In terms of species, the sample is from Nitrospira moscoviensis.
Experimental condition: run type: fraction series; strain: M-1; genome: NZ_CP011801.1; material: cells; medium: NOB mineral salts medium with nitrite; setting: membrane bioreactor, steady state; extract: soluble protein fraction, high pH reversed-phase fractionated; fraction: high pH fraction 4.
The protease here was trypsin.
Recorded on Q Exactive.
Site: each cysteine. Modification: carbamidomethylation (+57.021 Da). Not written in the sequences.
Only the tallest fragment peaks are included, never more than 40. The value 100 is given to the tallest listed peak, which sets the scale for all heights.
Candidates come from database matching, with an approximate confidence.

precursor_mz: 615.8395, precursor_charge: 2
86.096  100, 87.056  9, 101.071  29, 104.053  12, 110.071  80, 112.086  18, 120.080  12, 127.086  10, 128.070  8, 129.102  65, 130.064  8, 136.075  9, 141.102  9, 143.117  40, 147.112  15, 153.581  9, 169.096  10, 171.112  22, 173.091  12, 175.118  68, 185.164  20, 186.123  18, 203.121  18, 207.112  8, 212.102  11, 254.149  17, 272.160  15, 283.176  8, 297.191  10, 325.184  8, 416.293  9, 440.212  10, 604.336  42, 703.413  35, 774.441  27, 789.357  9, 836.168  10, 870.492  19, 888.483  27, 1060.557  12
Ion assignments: y1 (175.118), y5 (604.336), y7 (774.441), y8 (888.483), y10 (1060.557), b2 (171.112), b3 (272.160), b3-H2O (254.149), b4-H2O (325.184), b5-NH3 (440.212), a2 (143.117), int TA (173.091), imm. L/I (86.096), imm. N (87.056), imm. R-NH3 (112.086)
First choice: GLTANAVTTLNR
Posterior probability: 0.99
Chemical formula: C51H91N17O18
Calculated mass: 1229.6728 Da
Precursor error: -6.8 ppm
Bonds covered: 6 of 11
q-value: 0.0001
From protein: RND-type permease AcrB (acrB, A0A0K2GDJ6)
Protein positions: 794-805
Organism: Nitrospira moscoviensis
Observed mass: 1229.664 Da